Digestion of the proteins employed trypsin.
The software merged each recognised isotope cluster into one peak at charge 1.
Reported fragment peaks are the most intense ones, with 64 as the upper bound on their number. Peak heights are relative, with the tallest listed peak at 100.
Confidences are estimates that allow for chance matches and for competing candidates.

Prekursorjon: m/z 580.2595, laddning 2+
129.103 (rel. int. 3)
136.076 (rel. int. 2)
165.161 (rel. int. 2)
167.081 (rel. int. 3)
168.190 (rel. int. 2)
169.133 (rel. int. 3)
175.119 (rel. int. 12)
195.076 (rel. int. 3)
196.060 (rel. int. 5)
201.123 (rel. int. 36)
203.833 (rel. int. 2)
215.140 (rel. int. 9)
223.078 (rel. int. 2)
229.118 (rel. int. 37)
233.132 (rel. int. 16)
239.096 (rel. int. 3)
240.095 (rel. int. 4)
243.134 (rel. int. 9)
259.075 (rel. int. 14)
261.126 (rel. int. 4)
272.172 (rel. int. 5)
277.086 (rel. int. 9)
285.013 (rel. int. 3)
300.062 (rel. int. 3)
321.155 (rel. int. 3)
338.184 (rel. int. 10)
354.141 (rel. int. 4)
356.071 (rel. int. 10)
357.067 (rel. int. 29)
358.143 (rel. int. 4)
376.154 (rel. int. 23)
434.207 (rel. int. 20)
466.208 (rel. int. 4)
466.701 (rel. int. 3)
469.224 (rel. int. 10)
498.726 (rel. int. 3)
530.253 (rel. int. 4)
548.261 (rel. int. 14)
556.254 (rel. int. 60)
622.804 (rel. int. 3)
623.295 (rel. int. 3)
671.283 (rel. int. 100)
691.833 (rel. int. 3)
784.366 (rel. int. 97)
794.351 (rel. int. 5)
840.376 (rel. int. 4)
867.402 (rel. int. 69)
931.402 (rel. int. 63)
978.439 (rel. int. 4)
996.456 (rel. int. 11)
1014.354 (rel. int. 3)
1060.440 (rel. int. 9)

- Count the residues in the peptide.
  Peptide length = 9 residues.

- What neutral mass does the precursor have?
  Taking the proton mass 1.00728 off the m/z and then multiplying by 2 gives 1158.504 Da.

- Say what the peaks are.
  [(136.08, "Imm-Y"), (175.12, "y1"), (201.12, "a2"), (229.12, "b2"), (233.13, "internal M[Oxidation]I-CO"), (259.08, "internal EM[Oxidation]-H2O"), (261.13, "internal M[Oxidation]I"), (277.09, "internal EM[Oxidation]"), (321.16, "y2-NH3"), (338.18, "y2"), (358.14, "b3-H2O"), (376.15, "b3"), (434.21, "y7-CH4SO^2"), (466.21, "y7^2"), (469.22, "y3"), (548.26, "precursor-CH4SO^2"), (556.25, "y4"), (671.28, "y5"), (784.37, "y6"), (867.40, "y7-CH4SO"), (931.40, "y7"), (1060.44, "y8")]

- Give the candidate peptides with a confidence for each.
  VEM[Oxidation]IDSMYR, high